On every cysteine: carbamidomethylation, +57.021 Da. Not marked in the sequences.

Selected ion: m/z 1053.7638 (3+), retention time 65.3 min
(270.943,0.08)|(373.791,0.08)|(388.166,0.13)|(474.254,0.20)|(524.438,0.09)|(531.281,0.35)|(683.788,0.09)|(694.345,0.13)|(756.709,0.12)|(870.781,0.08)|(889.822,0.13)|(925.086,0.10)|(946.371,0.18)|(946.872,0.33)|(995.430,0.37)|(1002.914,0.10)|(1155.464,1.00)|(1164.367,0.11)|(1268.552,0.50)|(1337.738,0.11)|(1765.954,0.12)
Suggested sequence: KDKEDDGGEDDDANCNLICGDEYGPETK (90%)
Mods: only the fixed ones | Monoisotopic mass: 3158.2564 Da | Backbone bonds with an ion: 7 of 27 | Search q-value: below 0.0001 | Organism: Mus musculus | Observed mass: 3158.270 Da
Ion assignments:
(270.943,0.08) unknown|(373.791,0.08) unknown|(388.166,0.13) internal-CNL|(474.254,0.20) y4+|(524.438,0.09) unknown|(531.281,0.35) y5+|(683.788,0.09) unknown|(694.345,0.13) y6+|(756.709,0.12) unknown|(870.781,0.08) unknown|(889.822,0.13) b16++|(925.086,0.10) unknown|(946.371,0.18) b17++|(946.872,0.33) b17++ 13C|(995.430,0.37) y9+|(1002.914,0.10) b18++|(1155.464,1.00) y10+|(1164.367,0.11) unknown|(1268.552,0.50) y11+|(1337.738,0.11) unknown|(1765.954,0.12) unknown

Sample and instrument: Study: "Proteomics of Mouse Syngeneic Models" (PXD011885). Derived from Mus musculus. Ten commonly used mouse syngeneic tumor models were characterised by proteomics, alongside genomics and transcriptomics, to compare them with human tumors for immuno-oncology model selection. Cells grown in vitro and tumors grown in immunocompetent strain-matched mice were split into membrane-enriched and soluble fractions. These runs are membrane fractions, one per model. Sample conditions: strain: A20; tumor type: B cell lymphoma; extract: membrane-enriched fraction. The digestion used trypsin. Spectra were recorded on Q Exactive using HCD fragmentation.